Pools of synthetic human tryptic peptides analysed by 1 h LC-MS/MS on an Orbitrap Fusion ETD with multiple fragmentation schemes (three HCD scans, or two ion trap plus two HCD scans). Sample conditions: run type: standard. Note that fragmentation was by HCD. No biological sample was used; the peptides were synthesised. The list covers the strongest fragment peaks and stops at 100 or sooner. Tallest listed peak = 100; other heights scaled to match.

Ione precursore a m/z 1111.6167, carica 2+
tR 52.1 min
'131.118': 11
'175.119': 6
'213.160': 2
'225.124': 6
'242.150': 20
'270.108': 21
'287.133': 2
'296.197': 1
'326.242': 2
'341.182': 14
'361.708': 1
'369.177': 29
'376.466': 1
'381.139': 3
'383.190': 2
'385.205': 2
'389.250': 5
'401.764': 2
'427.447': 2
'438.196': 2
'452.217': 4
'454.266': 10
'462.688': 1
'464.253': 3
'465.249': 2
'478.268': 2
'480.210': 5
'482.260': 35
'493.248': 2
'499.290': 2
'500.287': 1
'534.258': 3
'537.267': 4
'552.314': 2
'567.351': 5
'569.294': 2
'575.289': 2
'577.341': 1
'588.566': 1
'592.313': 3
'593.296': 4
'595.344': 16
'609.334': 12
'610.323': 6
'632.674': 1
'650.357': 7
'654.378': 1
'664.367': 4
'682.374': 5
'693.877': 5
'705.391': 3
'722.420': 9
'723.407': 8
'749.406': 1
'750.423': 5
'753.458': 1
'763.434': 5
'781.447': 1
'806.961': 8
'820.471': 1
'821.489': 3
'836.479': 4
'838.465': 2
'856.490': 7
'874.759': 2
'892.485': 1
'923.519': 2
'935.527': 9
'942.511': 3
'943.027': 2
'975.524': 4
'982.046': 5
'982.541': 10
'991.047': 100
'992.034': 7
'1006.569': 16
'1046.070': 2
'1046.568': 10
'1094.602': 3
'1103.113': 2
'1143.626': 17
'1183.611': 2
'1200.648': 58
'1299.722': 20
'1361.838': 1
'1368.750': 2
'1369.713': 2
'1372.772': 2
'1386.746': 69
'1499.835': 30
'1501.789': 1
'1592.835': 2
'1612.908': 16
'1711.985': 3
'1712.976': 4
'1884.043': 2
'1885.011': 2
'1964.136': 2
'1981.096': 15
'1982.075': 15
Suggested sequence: LQPGDVLISVGHANVLGYTLR, probability 99%
PTMs: none; Chemical formula: C100H164N28O29; Calculated mass: 2221.2219 Da; Error: -1.4 ppm; Share of listed intensity explained: 80%; Backbone bonds with an ion: 17 of 20
Fragment assignments: y1 at 175.119; internal VL at 213.160; b2-NH3 at 225.124; b2 at 242.150; internal PGD at 270.108; internal VLI at 326.242; internal PGDV at 369.177; internal GDVL at 385.205; y3 at 389.250; internal PGDVL at 482.260; y4 at 552.314; b6-H2O at 592.313; b6-NH3 at 593.296; internal PGDVLI at 595.344; y5 at 609.334; b6 at 610.323; y12++ at 650.357; y13++ at 693.877; b7-H2O at 705.391; y6 at 722.420; b7 at 723.407; y14++ at 750.423; y15++ at 806.961; y7 at 821.489; b8 at 836.479; y16++ at 856.490; b9 at 923.519; y8 at 935.527; y18++ at 942.511; y19-H2O++ at 982.046; y19-NH3++ at 982.541; y19++ at 991.047; y9 at 1006.569; y20-H2O++ at 1046.070; y20-NH3++ at 1046.568; precursor-NH3++ at 1103.113; y10 at 1143.626; y11-NH3 at 1183.611; y11 at 1200.648; y12 at 1299.722; y13-H2O at 1368.750; y13-NH3 at 1369.713; y13 at 1386.746; y14 at 1499.835; y15 at 1612.908; y16 at 1711.985; y16 13C at 1712.976; y18 at 1884.043; y19 at 1981.096